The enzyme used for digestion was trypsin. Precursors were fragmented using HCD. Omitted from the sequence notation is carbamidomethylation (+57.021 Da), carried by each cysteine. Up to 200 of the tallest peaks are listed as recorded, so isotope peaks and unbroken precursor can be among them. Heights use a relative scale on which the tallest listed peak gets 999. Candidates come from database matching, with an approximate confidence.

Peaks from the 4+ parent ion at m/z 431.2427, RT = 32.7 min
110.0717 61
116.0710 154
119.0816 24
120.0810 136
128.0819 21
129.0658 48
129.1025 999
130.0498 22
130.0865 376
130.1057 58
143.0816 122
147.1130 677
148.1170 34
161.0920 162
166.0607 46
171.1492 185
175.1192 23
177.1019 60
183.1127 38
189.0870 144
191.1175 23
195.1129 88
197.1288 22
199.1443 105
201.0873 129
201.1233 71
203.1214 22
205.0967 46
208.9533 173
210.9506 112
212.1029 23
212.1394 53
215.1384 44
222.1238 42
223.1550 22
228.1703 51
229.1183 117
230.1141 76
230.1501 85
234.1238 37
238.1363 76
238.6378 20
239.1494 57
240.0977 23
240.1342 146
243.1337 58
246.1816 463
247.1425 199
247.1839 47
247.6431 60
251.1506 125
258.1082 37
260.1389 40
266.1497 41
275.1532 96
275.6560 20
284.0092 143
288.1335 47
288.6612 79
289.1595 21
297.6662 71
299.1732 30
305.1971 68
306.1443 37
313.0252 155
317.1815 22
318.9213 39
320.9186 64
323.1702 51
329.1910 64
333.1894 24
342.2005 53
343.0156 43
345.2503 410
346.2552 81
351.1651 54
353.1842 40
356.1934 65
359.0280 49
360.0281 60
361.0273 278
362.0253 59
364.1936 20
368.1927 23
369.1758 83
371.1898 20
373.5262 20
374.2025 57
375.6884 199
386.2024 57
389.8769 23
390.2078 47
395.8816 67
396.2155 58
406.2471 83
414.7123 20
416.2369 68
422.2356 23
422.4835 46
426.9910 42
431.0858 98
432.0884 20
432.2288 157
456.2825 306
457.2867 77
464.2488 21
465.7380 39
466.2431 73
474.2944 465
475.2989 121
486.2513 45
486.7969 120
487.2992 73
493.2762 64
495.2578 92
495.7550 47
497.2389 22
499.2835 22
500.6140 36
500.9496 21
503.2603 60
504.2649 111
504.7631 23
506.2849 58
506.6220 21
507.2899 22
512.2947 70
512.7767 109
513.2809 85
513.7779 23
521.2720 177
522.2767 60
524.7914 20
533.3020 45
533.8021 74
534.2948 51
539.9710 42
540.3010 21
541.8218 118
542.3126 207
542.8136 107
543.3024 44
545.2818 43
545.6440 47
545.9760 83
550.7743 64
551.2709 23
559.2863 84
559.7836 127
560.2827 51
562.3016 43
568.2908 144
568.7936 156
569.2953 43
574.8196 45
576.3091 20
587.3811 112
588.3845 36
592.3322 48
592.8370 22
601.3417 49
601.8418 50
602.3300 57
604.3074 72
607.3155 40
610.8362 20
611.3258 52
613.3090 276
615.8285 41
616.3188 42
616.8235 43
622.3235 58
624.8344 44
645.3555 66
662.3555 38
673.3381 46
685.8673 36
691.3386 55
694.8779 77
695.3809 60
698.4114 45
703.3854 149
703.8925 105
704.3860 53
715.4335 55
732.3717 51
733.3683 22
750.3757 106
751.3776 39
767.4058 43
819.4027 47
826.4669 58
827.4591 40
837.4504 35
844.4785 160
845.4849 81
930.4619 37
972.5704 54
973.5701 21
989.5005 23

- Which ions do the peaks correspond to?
  y1-H2O: 129.10
y1: 147.11
y4: 474.29
y2: 246.18
y3: 345.25
y1-NH3: 130.09
y4-H2O: 456.28
y9-NH3²⁺: 542.31
b7²⁺: 375.69
internal VV-CO: 171.15
b5: 521.27
a2: 161.09
y7: 844.48
b10²⁺ 13C: 568.79
y12²⁺: 703.39
b2: 189.09
b10²⁺: 568.29
F immonium: 120.08
b10-NH3²⁺: 559.78
y4 13C: 475.30
y8²⁺: 486.80
y9-H2O²⁺: 541.82
internal EV: 229.12
y5: 587.38
b9²⁺: 504.26
y9-NH3²⁺ 13C: 542.81
b7: 750.38
y12²⁺ 13C: 703.89
internal VV: 199.14
b9-H2O²⁺: 495.26
internal TK: 230.15
b10-H2O²⁺: 559.29
y14³⁺ 13C: 545.98
y7 13C: 845.48
y3 13C: 346.26
y4-H2O 13C: 457.29
y12-NH3²⁺: 694.88
internal TQ: 230.11
y8²⁺ 13C: 487.30
b6-H2O: 604.31
internal EV-CO: 201.12
b4-H2O: 356.19
a5: 493.28
b5-H2O: 503.26
y12-NH3²⁺ 13C: 695.38
internal GF-CO: 177.10
b5 13C: 522.28
y7-H2O: 826.47
y1-H2O 13C: 130.11
b6: 622.32
internal LE: 243.13
internal QKE: 386.20
b4: 374.20
y6: 715.43
y8: 972.57
internal LEV: 342.20
internal TK-H2O: 212.14
y2-H2O: 228.17
b10-NH3²⁺ 13C: 560.28
b7-H2O: 732.37
y10²⁺ 13C: 601.84
y10²⁺: 601.34
y10-H2O²⁺: 592.33
b9-H2O²⁺ 13C: 495.76
internal GFT-H2O: 288.13
y2 13C: 247.18
y14³⁺: 545.64
internal GF: 205.10
y6-NH3: 698.41
internal LE-CO: 215.14
b11²⁺: 624.83
b10²⁺ 13C2: 569.30
b11-NH3²⁺ 13C: 616.82
b11-NH3²⁺: 616.32
precursor-NH3⁴⁺: 426.99
b11-H2O²⁺: 615.83
internal EQL-H2O: 353.18
y7-NH3: 827.46
b7 13C: 751.38
internal EQ: 258.11
internal GFT: 306.14
y5 13C: 588.38
y1 13C: 148.12
b3-H2O: 299.17
internal KGF: 333.19
internal EQ-H2O: 240.10
b9²⁺ 13C: 504.76
internal QKE-H2O: 368.19
b9-H2O: 989.50
internal TQ-H2O: 212.10
b7-H2O 13C: 733.37
y10-H2O²⁺ 13C: 592.84
b3: 317.18
y8 13C: 973.57
internal EQL: 371.19

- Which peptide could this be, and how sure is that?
  STKGFTQKEQLEVVK
Confidence: 99%

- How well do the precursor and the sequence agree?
  Referenced to the computed m/z of 431.2413, the error is +3.3 ppm.

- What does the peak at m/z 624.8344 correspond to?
  You are looking at b11²⁺ at m/z 624.8344, which corresponds to the first 11 residues (STKGFTQKEQL), charge 2+.

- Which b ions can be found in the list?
  b2, b3, b4, b5, b6, b7, b9, b10 and b11.

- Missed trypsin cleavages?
  Missed after K3 and K8; count 2.